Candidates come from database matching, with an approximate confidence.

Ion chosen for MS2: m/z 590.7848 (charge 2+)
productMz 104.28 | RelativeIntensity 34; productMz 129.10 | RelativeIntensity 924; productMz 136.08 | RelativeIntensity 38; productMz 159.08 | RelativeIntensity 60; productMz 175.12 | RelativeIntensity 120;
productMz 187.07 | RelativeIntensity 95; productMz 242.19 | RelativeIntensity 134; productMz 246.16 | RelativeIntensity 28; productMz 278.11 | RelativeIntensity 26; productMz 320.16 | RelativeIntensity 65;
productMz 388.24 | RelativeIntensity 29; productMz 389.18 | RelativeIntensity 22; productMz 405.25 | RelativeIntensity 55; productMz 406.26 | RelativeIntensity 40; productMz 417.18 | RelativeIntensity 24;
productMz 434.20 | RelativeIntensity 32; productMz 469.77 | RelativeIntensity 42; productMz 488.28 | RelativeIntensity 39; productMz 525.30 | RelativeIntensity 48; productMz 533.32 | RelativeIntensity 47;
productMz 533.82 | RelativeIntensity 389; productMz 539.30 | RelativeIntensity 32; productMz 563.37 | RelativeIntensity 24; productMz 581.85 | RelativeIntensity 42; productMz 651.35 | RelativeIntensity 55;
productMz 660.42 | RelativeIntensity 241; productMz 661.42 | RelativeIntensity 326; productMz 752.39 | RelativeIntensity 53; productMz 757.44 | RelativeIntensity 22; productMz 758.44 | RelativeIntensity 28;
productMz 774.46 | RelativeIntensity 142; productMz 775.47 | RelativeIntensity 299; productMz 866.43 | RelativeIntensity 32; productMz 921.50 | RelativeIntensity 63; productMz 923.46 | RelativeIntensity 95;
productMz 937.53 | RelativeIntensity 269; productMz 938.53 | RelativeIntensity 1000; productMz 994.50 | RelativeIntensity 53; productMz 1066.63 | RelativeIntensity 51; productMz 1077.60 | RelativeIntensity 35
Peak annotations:
m/z 175.12: y1 +R
m/z 246.16: y2 +A
m/z 488.28: y4 +LE
m/z 651.35: y5 +Y
m/z 752.39: y6 +T
m/z 866.43: y7 +N
m/z 923.46: y8 +G
m/z 994.50: y9 +A
m/z 187.07: b2 +DA
m/z 159.08: a2
m/z 136.08: Y immonium
Best candidate: DAAGNTYLEAR
Confidence in the match: very likely
Other possibilities: none
Modified residues: none
Formula: C49H77N15O19
Theoretical neutral mass: 1179.5520 Da
Mass error: +2.6 ppm
Explained intensity: 13%
Backbone bonds with an ion: 8 of 10
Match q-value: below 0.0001
Observed mass: 1179.555 Da
Likely also present: IKYNPFLKR [z=2] - b2 242.19, b3 405.25, y4 563.37, y5 660.42, y6 774.46, y7 937.53

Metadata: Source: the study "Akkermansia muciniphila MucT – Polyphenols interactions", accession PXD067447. Organism of origin: Akkermansia muciniphila ATCC BAA-835. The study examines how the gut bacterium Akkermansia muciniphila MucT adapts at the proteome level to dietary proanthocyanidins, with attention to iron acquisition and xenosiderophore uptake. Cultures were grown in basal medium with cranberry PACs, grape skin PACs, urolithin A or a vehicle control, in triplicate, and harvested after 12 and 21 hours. Experimental condition: strain: MucT (ATCC BAA-835); material: cells; medium: basal medium; treatment: vehicle control; time: 12 h. Protein digestion was performed with trypsin. The mass spectrometer used was Orbitrap Exploris 480, with HCD as the fragmentation method.